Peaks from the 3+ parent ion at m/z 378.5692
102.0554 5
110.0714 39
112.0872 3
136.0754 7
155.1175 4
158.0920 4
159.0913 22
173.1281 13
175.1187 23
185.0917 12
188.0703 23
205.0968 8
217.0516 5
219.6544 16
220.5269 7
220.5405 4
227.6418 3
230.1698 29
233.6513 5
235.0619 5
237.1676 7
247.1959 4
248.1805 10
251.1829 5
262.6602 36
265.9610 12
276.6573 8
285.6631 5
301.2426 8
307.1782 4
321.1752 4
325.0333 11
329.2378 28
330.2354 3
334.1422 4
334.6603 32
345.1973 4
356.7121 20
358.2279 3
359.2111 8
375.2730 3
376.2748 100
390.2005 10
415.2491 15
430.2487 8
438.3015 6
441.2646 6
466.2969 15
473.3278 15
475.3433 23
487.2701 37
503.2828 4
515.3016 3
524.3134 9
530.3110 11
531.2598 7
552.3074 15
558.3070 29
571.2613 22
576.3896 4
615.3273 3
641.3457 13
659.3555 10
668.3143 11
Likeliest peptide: [TMT6plex]-EAGATVK[TMT6plex]
Confidence: 99%
Mass error: +0.0 ppm
Intensity explained: 33%
Cleavages seen: 6 of 6
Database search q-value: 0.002
Order not shown by the fragments: none
Peaks accounted for:
102.0554 5 imm E
110.0714 39 unassigned
112.0872 3 unassigned
136.0754 7 unassigned
155.1175 4 unassigned
158.0920 4 unassigned
159.0913 22 unassigned
173.1281 13 unassigned
175.1187 23 unassigned
185.0917 12 unassigned
188.0703 23 unassigned
205.0968 8 unassigned
217.0516 5 unassigned
219.6544 16 unassigned
220.5269 7 unassigned
220.5405 4 unassigned
227.6418 3 unassigned
230.1698 29 tag ion
233.6513 5 unassigned
235.0619 5 unassigned
237.1676 7 unassigned
247.1959 4 unassigned
248.1805 10 unassigned
251.1829 5 unassigned
262.6602 36 unassigned
265.9610 12 unassigned
276.6573 8 unassigned
285.6631 5 unassigned
301.2426 8 unassigned
307.1782 4 unassigned
321.1752 4 unassigned
325.0333 11 unassigned
329.2378 28 unassigned
330.2354 3 unassigned
334.1422 4 unassigned
334.6603 32 unassigned
345.1973 4 unassigned
356.7121 20 unassigned
358.2279 3 unassigned
359.2111 8 b(1)
375.2730 3 unassigned
376.2748 100 y(1)
390.2005 10 unassigned
415.2491 15 unassigned
430.2487 8 b(2)
438.3015 6 unassigned
441.2646 6 unassigned
466.2969 15 unassigned
473.3278 15 unassigned
475.3433 23 y(2)
487.2701 37 b(3)
503.2828 4 unassigned
515.3016 3 unassigned
524.3134 9 unassigned
530.3110 11 a(4)
531.2598 7 unassigned
552.3074 15 unassigned
558.3070 29 b(4)
571.2613 22 unassigned
576.3896 4 y(3)
615.3273 3 unassigned
641.3457 13 b(5)-H2O
659.3555 10 b(5)
668.3143 11 unassigned

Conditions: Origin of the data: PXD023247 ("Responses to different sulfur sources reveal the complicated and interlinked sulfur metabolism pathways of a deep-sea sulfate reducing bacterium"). Taxonomy: Oceanidesulfovibrio marinus. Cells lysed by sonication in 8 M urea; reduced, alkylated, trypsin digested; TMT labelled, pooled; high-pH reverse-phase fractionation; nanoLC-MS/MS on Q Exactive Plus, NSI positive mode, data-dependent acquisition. Recorded for this sample: run type: fraction series; strain: CS1; material: cells. For digestion, trypsin was used. Mass spectrometer: Q Exactive Plus. Fragmentation method: HCD.